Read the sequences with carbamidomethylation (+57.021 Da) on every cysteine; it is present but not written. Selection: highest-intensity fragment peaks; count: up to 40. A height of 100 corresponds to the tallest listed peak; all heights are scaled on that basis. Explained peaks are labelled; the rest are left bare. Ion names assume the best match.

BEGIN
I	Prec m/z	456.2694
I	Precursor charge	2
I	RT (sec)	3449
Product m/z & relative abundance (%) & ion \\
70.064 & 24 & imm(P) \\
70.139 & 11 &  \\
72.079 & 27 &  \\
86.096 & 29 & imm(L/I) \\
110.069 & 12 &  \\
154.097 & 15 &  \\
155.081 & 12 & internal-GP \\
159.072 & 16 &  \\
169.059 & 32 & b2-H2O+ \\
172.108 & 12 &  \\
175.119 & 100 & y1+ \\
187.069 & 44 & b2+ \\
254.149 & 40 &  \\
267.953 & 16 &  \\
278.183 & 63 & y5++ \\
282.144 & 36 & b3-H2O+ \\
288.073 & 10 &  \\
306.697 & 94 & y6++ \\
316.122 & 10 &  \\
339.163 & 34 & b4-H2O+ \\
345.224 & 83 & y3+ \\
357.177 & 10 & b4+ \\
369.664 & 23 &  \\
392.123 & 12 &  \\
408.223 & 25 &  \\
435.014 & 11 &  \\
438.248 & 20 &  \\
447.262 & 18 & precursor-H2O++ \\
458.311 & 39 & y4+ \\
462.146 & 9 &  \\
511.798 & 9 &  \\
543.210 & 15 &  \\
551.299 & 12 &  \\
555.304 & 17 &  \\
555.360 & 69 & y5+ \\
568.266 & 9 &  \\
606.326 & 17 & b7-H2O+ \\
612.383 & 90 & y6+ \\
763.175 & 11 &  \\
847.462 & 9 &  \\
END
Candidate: EGIGPLGIR
Reliability: 0.99
Mods: none | Chemical formula: C40H70N12O12 | Calculated monoisotopic mass: 910.5236 Da | Matched intensity: 69% | Backbone bonds with an ion: 6 of 8 | Source protein: DUF2070 family protein (HFX_0620, I3R284) | Location: 484-492 | Residues whose order the peaks leave open: E1-G2, G7-I8

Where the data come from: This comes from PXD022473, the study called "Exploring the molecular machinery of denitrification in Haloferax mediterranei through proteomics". The material is from Haloferax mediterranei ATCC 33500. Membrane pellet solubilised with Triton X-100, enriched by DEAE-Sepharose then Q-Sepharose; TCA precipitation, reduction, alkylation, trypsin in-solution digestion, C18 desalting; Agilent 1290 LC with AdvanceBio peptide mapping column, 6550 QTOF, positive ESI, Auto MS/MS top 20. Sample details: strain: R-4 (ATCC 33500); material: membrane fraction (detergent micelles); genotype: wild type; treatment: anaerobic with 50 mM nitrate (denitrifying); time: 6 days anaerobic incubation; medium: 20% salt water with 0.5% yeast extract; extract: Triton X-100 solubilised membrane proteins; method: reversed-phase peptide LC, positive ESI QTOF, Auto MS/MS. Protein cleavage by trypsin. Acquired with CID fragmentation.